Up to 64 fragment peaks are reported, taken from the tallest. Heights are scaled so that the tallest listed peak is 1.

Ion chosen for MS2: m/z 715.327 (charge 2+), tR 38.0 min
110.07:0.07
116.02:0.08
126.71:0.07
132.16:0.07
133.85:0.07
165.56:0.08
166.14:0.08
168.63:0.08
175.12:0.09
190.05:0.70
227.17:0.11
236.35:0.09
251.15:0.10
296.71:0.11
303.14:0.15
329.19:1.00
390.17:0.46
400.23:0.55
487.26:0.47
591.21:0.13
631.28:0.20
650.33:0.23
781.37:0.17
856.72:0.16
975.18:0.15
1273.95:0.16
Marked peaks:
ion	m/z
y1 +R	175.12
y3 +PG	329.19
y4 +A	400.23
y5 +S	487.26
y6 +Y	650.33
y7 +M	781.37
b1 +(ac)-M(ox)	190.05
b2 +L	303.14
b3 +S	390.17
b6-H2O	631.28
Leading candidate: (ac)-M(ox)LSSTAMYSAPGR - near certain, 99%
Mods: acetylation on the N-terminus and oxidation on M1
Matched intensity: 72%
Bond coverage: 9 of 12
Protein match: Proteasome subunit beta type-1 (PSMB1, P20618)
Protein positions: 1-13
Protein's organism: Homo sapiens
Precursor neutral mass: 1428.639 Da
Residues the ladder does not order: S4-A6, P11-G12

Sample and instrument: Organism: Homo sapiens. Proteins were digested with trypsin. Fragmentation = HCD.